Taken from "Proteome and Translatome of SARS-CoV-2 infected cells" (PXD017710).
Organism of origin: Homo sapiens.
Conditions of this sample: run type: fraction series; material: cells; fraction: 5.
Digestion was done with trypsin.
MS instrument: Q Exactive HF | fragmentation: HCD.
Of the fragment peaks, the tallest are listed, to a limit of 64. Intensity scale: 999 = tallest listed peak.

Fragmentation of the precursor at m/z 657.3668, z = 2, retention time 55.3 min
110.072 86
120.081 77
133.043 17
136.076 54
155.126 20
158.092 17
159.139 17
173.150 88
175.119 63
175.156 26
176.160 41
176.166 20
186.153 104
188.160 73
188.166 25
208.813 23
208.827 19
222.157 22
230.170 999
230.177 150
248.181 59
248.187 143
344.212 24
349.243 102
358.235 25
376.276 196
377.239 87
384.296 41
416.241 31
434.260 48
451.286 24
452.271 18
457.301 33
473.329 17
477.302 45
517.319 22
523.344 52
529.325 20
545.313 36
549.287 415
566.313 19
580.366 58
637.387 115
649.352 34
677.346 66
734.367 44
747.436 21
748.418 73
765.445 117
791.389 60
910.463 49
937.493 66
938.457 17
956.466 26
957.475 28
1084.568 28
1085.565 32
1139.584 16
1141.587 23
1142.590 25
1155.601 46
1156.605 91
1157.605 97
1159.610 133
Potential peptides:
* [+229.1629]-FGDQGGFK[+229.1629] (99%)
Elemental formula: C55[13C]8H94N12[15N]2O16; Calculated monoisotopic mass: 1312.7181 Da; Precursor mass error: +0.7 ppm; Bond coverage: 7 of 7; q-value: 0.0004; From protein: Nuclear pore complex protein Nup153 (NUP153, P49790); Location: 926-933; Protein's organism: Homo sapiens; Precursor neutral mass: 1312.719 Da; Order not shown by the fragments: none
Annotated peaks:
110.072 86 ?
120.081 77 immonium F
133.043 17 ?
136.076 54 ?
155.126 20 ?
158.092 17 ?
159.139 17 ?
173.150 88 ?
175.119 63 ?
175.156 26 ?
176.160 41 ?
176.166 20 ?
186.153 104 ?
188.160 73 ?
188.166 25 ?
208.813 23 ?
208.827 19 ?
222.157 22 ?
230.170 999 cleaved tag
230.177 150 ?
248.181 59 ?
248.187 143 ?
344.212 24 ?
349.243 102 a1
358.235 25 ?
376.276 196 y1
377.239 87 b1
384.296 41 ?
416.241 31 ?
434.260 48 b2
451.286 24 ?
452.271 18 ?
457.301 33 ?
473.329 17 ?
477.302 45 ?
517.319 22 ?
523.344 52 y2
529.325 20 ?
545.313 36 ?
549.287 415 b3
566.313 19 ?
580.366 58 y3
637.387 115 y4
649.352 34 a4
677.346 66 b4
734.367 44 b5
747.436 21 ?
748.418 73 y5-NH3
765.445 117 y5
791.389 60 b6
910.463 49 a7
937.493 66 y7
938.457 17 b7
956.466 26 ?
957.475 28 ?
1084.568 28 ?
1085.565 32 ?
1139.584 16 ?
1141.587 23 ?
1142.590 25 ?
1155.601 46 ?
1156.605 91 ?
1157.605 97 ?
1159.610 133 ?